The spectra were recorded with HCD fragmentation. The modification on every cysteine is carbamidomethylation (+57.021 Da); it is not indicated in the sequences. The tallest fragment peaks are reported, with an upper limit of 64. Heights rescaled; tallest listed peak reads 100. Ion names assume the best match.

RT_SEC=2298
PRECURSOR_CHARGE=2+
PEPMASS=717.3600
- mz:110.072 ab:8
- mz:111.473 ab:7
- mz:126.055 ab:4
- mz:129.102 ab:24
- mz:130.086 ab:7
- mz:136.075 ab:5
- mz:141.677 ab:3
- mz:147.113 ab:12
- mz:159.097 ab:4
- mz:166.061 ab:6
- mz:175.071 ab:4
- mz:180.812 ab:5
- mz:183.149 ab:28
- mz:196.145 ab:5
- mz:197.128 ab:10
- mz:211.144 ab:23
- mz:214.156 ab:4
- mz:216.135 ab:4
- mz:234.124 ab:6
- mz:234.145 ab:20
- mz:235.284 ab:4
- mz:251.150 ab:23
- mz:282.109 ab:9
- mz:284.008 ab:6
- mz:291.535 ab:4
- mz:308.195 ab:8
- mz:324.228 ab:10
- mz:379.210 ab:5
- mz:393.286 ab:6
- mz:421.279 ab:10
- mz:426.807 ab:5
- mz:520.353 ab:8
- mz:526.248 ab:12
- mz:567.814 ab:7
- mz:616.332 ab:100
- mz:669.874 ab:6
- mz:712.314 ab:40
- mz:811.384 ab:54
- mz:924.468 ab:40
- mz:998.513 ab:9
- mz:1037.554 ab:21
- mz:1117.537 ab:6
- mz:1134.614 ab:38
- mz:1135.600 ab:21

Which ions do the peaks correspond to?
y1+ +K = 147.113, y2+ +S = 234.145, y4+ +EY = 526.248, y6+ +GE = 712.314, y7+ +V = 811.384, y8+ +I = 924.468, y9+ +I = 1037.554, y10+ +P = 1134.614, y11++ +P = 616.332, y1-H2O+ = 129.102, y1-NH3+ = 130.086, y2-H2O+ = 216.135, b3-H2O+ = 282.109, a2+ = 175.071, internal-PI-CO = 183.149, internal-PI = 211.144, internal-PPI = 308.195, internal-PII = 324.228, internal-PPII = 421.279, internal-PPIIV = 520.353, immonium Y = 136.075

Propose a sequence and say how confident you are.
DSPPIIVGEEYSK (confidence 99%)